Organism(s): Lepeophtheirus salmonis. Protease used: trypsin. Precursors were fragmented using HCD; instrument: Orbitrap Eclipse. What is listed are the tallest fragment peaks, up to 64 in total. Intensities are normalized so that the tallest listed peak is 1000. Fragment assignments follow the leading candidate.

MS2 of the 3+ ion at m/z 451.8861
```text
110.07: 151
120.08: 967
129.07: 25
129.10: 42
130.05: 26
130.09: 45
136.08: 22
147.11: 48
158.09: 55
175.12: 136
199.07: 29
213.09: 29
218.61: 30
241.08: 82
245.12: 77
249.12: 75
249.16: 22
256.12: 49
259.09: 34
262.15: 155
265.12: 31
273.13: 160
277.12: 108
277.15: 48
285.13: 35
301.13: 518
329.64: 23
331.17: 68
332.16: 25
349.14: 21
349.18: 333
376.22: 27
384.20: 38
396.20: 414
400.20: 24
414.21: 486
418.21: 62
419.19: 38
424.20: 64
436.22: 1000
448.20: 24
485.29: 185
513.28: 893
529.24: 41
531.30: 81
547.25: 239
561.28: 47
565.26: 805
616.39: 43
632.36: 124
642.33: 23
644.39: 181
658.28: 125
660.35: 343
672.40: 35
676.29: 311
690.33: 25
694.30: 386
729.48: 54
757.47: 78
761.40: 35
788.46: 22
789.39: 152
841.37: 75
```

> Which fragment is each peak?
175.12 y1 +R | 262.15 y2 +S | 349.18 y3 +S | 436.22 y4 +S | 218.61 y4^2 | 565.26 y5 +E | 694.30 y6 +E | 841.37 y7 +F | 301.13 b2 +HY | 414.21 b3 +L | 513.28 b4 +V | 660.35 b5 +F | 789.39 b6 +E | 158.09 y1-17 | 245.12 y2-17 | 331.17 y3-18 | 332.16 y3-17 | 418.21 y4-18 | 419.19 y4-17 | 547.25 y5-18 | 676.29 y6-18 | 396.20 b3-18 | 642.33 b5-18 | 273.13 a2 | 485.29 a4 | 632.36 a5 | 761.40 a6 | 241.08 internal EE-18 | 249.12 internal FE-28 | 259.09 internal EE | 277.12 internal FE | 277.15 internal YL | 376.22 internal YLV | 110.07 immonium H | 120.08 immonium F | 136.08 immonium Y

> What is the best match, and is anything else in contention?
1. HYLVFEESSSR - 0.99